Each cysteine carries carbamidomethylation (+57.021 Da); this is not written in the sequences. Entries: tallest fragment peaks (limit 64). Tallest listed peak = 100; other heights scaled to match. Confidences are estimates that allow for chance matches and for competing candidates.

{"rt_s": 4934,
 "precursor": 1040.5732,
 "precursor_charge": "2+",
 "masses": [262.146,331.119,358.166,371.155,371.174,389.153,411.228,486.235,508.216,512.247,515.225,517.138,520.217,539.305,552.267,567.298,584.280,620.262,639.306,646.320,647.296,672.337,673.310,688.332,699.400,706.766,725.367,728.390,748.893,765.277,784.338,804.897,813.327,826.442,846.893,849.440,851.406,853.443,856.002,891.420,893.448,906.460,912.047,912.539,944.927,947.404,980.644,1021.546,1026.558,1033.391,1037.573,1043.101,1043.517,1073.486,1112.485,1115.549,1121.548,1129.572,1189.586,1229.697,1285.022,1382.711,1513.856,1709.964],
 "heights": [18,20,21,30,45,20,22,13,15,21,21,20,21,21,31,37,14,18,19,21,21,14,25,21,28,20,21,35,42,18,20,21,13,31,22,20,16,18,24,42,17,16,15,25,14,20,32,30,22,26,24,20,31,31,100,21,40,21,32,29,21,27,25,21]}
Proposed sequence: CPLPVPLPFPSIFGNLVGR (0.60)
What each peak is: 371.174 (b3); 539.305 (a5); 567.298 (b5); 912.047 (y17++); 1021.546 (b9); 1513.856 (y14); 1709.964 (y16)

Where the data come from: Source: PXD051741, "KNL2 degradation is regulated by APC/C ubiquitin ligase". Taxonomy: Arabidopsis thaliana. Sample conditions: extract: IgG bead affinity purification, in-gel tryptic digest. Proteins were subjected to digestion with trypsin. Instrument for these spectra: maXis.